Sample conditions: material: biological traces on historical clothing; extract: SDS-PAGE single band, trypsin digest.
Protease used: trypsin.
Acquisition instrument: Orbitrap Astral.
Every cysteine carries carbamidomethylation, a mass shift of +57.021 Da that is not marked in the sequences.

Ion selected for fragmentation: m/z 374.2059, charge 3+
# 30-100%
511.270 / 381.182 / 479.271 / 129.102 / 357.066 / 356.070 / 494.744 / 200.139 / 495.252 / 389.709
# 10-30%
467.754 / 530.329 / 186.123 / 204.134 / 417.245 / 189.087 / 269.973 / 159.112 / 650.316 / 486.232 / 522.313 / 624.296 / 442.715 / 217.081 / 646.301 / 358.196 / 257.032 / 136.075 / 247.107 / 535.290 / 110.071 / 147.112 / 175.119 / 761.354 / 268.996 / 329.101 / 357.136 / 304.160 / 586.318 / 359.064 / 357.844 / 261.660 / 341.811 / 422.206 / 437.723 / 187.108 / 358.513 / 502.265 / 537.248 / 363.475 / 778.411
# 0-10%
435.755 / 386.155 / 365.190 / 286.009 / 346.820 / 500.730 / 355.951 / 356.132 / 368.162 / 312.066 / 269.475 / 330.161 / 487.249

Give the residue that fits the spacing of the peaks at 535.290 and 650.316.
The observed gap, 115.026, agrees with the residue mass of aspartate (D), 115.027.

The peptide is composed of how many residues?
11 amino acid residues.

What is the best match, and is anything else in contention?
VSGVKDLAM[Oxidation]GK
Estimated confidence: 0.99

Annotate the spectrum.
m/z 129.102: y1-H2O
m/z 147.112: y1
m/z 159.112: a2
m/z 186.123: y2-H2O
m/z 187.108: b2
m/z 204.134: y2
m/z 389.709: y7²⁺
m/z 422.206: y4
m/z 435.755: y9-CH4SO²⁺
m/z 467.754: y9²⁺
m/z 479.271: y10-CH4SO²⁺
m/z 502.265: y10-H2O²⁺
m/z 511.270: y10²⁺
m/z 535.290: y5
m/z 586.318: b6
m/z 650.316: y6
m/z 778.411: y7

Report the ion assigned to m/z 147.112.
Assignment for m/z 147.112: y1, i.e. the last residue (K), charge 1+.

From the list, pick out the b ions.
b2 and b6.